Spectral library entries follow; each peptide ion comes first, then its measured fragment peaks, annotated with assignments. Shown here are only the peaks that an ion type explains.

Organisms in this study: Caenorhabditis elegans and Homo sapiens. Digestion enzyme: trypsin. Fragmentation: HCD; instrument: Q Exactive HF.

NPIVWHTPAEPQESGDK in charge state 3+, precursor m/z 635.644
147.113	220	y1
159.092	88	imm W
169.097	155	internal-PA
183.150	295	internal-PI-CO
184.107	113	a2
195.076	110	b2-NH3
211.144	115	internal-PI
212.103	150	b2
226.119	163	internal-PQ
239.114	255	internal-HT
298.140	150	internal-PAE
308.159	243	b3-NH3
319.161	96	y3
324.145	290	internal-WH
325.187	264	b3
355.160	120	internal-EPQ
380.677	580	y7^2
406.193	314	y4
423.212	121	internal-VWH
425.191	110	internal-WHT
524.263	115	internal-VWHT
529.244	125	y10^2
535.237	181	y5
614.240	148	internal-PQESGD
639.290	289	y12-H2O^2
646.269	78	y6-NH3
663.291	104	y6
732.332	95	y13-H2O^2
732.828	98	y13-NH3^2
760.347	999	y7
781.865	167	y14-H2O^2
871.378	92	y8-H2O
889.388	106	y8
960.425	114	y9
1057.480	632	y10
1158.523	127	y11
Assignment confidence: very high